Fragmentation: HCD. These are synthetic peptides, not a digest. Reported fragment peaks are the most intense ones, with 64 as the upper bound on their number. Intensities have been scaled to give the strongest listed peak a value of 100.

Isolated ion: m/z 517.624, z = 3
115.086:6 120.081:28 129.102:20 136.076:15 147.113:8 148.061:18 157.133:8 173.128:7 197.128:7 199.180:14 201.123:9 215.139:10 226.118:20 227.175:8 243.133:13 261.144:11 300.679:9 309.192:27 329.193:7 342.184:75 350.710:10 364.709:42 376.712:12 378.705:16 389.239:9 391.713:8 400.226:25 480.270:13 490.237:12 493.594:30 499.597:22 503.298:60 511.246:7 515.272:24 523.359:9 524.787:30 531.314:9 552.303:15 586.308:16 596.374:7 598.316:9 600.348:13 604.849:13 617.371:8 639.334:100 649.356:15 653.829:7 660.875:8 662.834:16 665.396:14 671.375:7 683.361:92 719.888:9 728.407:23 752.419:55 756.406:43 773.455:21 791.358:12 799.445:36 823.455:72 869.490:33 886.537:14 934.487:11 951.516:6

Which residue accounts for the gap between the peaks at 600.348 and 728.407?
They sit 128.059 apart, and that matches glutamine (Q) (residue mass 128.059).

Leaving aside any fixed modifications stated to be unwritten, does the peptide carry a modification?
None.

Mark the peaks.
120.08 immonium F; 129.10 y1-H2O+; 136.08 immonium Y; 147.11 y1+; 173.13 internal IS-CO; 201.12 internal IS; 215.14 internal LE-CO; 226.12 b2-NH3+; 243.13 internal LE; 300.68 b5++; 364.71 b6++; 376.71 y6++; 389.24 y3+; 391.71 b7-NH3++; 400.23 b7++; 503.30 b4+; 524.79 y9++; 552.30 y4+; 598.32 y10++; 600.35 b5+; 639.33 y5+; 728.41 b6+; 752.42 y6+; 799.45 b7+; 823.46 y7+; 934.49 y8-NH3+; 951.52 y8+

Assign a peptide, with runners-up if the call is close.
{"NKLFPQAISYLEK": "99%"}

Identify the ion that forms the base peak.
The peak at m/z 639.334 is y5+: the last 5 residues (SYLEK), charge 1+.

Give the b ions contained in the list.
b4, b5, b6 and b7.